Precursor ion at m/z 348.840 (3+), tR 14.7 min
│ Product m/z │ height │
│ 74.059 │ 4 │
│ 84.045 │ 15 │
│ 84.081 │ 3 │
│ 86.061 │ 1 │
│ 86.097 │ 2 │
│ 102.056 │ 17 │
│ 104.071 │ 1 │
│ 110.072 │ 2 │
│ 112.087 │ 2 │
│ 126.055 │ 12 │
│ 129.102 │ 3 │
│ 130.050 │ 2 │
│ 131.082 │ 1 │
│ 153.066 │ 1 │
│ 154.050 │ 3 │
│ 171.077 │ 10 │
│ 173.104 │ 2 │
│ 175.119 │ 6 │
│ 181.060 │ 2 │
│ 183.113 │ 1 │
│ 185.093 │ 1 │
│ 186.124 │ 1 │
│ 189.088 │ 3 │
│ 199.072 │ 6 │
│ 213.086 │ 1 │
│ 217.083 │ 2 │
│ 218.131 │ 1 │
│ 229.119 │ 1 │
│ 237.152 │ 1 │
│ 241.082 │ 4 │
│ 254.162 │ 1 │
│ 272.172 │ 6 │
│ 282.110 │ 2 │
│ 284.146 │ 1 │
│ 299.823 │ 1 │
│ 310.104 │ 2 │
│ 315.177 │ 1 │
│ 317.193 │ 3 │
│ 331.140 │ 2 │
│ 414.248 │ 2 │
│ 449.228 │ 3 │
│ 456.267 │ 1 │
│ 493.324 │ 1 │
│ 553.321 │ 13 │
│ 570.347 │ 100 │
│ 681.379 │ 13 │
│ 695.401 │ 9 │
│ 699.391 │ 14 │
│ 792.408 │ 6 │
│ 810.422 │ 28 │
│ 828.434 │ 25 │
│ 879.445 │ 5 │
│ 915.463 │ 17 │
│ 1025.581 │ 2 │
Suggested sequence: ESEEPRAAR (confidence 99%)
PTMs: none; Theoretical neutral mass: 1043.4996 Da; Explained intensity: 73%; Bonds covered: 7 of 8
Fragment assignments: immonium E-H2O at 84.045, a1 at 102.056, immonium R-NH3 at 112.087, y1 at 175.119, a2 at 189.088, b2-H2O at 199.072, b2 at 217.083, y4++ at 237.152, internal PR at 254.162, y3 at 317.193, y8-H2O++ at 449.228, y4-NH3 at 456.267, y5-NH3 at 553.321, y5 at 570.347, y6-H2O at 681.379, y6 at 699.391, y7-H2O at 810.422, y7 at 828.434, y8 at 915.463

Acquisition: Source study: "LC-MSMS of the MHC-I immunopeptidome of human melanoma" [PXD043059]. Organism: Homo sapiens. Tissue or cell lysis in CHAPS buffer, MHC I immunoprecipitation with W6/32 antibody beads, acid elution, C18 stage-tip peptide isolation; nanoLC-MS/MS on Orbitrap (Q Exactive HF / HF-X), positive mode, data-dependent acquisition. These are peptides measured without any protease digest.